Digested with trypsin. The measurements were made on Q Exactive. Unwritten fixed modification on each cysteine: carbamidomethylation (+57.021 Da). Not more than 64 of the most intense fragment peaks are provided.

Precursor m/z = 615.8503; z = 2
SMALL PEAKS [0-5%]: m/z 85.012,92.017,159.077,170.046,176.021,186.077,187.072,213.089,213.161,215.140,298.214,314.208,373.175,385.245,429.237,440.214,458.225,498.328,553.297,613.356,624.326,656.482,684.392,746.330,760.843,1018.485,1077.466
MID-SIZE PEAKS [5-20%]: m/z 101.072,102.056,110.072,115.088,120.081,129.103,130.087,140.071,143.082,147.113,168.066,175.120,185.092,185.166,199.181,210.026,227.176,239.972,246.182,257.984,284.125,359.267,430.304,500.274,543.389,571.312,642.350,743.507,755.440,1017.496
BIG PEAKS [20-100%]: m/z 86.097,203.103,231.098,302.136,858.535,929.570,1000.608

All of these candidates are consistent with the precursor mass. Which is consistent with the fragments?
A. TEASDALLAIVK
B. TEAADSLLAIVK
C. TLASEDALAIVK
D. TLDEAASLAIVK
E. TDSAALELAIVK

Answer: B, TEAADSLLAIVK. The b and y ions that match come to 10 for A, 12 for B, 6 for C, 6 for D and 5 for E.

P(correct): 0.99
Peak assignments: 147.11 y1+, 246.18 y2+, 359.27 y3+, 430.30 y4+, 543.39 y5+, 743.51 y7+, 858.54 y8+, 929.57 y9+, 1000.61 y10+, 231.10 b2+, 302.14 b3+, 373.18 b4+, 129.10 y1-H2O+, 130.09 y1-NH3+, 213.09 b2-H2O+, 284.13 b3-H2O+, 203.10 a2+, 115.09 AA-CO internal, 143.08 AA internal, 159.08 AD-CO internal, 185.17 IV-CO internal, 187.07 AD internal, 199.18 LL-CO internal, 213.16 IV internal, 227.18 LL internal, 298.21 LLA internal, 314.21 SLL internal, 385.25 SLLA internal, 429.24 DSLL internal, 86.10 imm(L/I), 102.06 imm(E)